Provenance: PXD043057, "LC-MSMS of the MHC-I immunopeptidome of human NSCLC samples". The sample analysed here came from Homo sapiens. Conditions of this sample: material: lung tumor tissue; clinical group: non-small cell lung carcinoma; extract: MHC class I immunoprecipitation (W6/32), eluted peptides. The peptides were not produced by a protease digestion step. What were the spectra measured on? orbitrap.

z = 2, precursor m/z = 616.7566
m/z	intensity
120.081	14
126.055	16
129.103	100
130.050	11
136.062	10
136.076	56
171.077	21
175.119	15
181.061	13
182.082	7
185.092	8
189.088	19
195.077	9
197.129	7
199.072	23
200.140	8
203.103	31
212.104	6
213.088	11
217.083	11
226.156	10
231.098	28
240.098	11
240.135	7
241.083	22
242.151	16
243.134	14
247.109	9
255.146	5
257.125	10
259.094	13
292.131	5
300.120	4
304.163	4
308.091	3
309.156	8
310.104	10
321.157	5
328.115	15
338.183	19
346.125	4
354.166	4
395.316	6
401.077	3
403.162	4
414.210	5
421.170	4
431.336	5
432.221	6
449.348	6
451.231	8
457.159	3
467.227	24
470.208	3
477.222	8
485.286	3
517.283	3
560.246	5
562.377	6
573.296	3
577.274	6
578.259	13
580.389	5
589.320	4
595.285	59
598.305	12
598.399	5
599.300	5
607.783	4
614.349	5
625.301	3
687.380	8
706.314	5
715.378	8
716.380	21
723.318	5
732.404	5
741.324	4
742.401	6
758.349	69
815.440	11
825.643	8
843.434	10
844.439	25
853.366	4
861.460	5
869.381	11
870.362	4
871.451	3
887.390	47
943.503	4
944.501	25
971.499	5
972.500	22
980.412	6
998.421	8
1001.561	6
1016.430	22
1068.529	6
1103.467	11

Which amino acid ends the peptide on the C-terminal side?
That is tyrosine (Y).

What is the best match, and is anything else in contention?
#1 ESEEYQERY - very strong, 99%

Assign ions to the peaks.
imm Y at 136.076, y1 at 182.082, a2 at 189.088, b2-H2O at 199.072, b2 at 217.083, y2-NH3 at 321.157, b3-H2O at 328.115, y2 at 338.183, b3 at 346.125, int(EYQ-H2O) at 403.162, int(QER) at 414.210, int(EYQ) at 421.170, b4-H2O at 457.159, y3 at 467.227, y4-H2O at 577.274, y4-NH3 at 578.259, y4 at 595.285, y5-NH3 at 741.324, y5 at 758.349, y6-H2O at 869.381, y6-NH3 at 870.362, y6 at 887.390, y7-H2O at 998.421, y7 at 1016.430, y8 at 1103.467